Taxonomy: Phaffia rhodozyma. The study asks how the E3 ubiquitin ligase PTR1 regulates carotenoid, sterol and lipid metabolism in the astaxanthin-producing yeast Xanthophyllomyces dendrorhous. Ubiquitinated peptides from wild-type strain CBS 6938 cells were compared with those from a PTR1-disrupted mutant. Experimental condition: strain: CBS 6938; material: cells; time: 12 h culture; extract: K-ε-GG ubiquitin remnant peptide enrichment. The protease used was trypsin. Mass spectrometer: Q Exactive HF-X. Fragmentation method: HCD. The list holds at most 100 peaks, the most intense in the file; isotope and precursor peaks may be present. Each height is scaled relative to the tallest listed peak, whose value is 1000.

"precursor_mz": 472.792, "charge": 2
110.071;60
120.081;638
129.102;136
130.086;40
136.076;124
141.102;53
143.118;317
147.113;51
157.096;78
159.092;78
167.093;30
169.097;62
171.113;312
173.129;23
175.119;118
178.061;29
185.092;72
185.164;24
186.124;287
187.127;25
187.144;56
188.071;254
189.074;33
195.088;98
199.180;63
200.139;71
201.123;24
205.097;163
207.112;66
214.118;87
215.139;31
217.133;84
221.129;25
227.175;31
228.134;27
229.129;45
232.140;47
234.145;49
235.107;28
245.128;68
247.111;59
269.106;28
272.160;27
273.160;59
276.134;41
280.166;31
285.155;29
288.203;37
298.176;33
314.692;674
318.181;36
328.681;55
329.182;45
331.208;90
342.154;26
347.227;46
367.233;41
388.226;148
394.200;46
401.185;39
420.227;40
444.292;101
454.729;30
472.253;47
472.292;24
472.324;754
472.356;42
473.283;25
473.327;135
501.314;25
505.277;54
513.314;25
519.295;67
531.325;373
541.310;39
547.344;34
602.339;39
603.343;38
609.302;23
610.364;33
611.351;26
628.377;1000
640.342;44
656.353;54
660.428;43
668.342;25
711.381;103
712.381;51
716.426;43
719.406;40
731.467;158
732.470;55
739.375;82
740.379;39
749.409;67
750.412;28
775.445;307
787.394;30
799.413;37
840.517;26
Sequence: NVALSILSK (very likely, 90%)
Modified residues: none
Chemical formula: C42H77N11O13
Explained intensity: 11%
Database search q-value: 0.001
Species: Phaffia rhodozyma
Order not fixed by the main ion series: N1-V2, S5-I6
Marked peaks:
129.102	y1-H2O
130.086	y1-NH3
147.113	y1
186.124	a2
187.127	a2 isotope
214.118	b2
234.145	y2
285.155	b3
347.227	y3
547.344	y5
660.428	y6
731.467	y7
732.470	y7 isotope